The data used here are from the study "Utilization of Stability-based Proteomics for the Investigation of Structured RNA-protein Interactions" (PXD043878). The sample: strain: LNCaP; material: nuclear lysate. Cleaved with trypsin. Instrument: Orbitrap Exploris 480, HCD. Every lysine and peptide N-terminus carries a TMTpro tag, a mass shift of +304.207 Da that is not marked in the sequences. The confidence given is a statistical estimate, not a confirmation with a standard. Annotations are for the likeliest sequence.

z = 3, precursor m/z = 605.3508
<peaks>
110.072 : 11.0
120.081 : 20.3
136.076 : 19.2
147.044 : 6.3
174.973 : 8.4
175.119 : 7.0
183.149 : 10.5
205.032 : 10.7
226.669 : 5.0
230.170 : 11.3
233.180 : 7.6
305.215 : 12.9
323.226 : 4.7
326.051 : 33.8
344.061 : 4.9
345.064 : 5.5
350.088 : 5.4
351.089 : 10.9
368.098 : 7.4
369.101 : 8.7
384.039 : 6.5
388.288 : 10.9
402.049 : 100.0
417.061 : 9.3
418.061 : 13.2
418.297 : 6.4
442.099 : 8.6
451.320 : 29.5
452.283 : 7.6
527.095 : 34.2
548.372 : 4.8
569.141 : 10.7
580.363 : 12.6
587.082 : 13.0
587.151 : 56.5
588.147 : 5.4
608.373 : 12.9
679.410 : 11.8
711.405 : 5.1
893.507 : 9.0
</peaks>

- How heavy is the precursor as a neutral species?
  Neutral mass: 1813.031 Da; formula: (m/z − 1.00728) × 3.

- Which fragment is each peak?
  y1 +K = 451.320, y2 +E = 580.363, y3 +M = 711.405, b1 +F = 452.283, b3 +VG = 608.373, b4 +A = 679.410, b6 +VD = 893.507, imm F = 120.081, cleaved tag = 305.215

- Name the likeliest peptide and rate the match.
  FVGAVDPIMEK (confident)

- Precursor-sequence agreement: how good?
  Expected m/z 605.3508; deviation 0.0 ppm.

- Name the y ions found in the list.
  y1, y2 and y3.

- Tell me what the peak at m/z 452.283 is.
  m/z 452.283, ion b1, the first residue (F), charge 1+.

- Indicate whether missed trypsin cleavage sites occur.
  Missed cleavages: none.